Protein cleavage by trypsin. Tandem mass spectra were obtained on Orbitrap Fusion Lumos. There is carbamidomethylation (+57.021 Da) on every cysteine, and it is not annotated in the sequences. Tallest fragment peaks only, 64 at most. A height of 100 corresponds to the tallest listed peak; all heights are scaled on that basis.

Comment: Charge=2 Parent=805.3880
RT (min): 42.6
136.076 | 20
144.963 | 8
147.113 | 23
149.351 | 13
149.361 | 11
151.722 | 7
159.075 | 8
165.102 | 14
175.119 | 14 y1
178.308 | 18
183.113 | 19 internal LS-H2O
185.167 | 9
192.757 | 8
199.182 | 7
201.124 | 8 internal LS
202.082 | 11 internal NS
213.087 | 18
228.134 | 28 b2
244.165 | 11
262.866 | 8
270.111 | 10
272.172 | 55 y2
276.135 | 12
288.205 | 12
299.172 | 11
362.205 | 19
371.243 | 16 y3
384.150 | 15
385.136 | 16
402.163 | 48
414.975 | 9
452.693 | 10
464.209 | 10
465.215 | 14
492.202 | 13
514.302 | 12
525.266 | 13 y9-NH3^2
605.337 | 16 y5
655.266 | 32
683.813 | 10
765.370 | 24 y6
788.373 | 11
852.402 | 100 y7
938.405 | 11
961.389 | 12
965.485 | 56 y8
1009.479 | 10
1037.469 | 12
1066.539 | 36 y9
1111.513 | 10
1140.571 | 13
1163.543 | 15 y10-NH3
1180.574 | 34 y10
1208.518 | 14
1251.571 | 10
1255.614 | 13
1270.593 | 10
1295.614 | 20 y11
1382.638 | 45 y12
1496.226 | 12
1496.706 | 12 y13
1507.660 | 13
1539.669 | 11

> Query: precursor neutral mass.
Using (m/z − 1.00728) × 2, the mass is 1608.761 Da.

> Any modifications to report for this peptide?
Negative.

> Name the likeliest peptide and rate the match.
LNSDNTLSCSFVPR
Match confidence: almost certain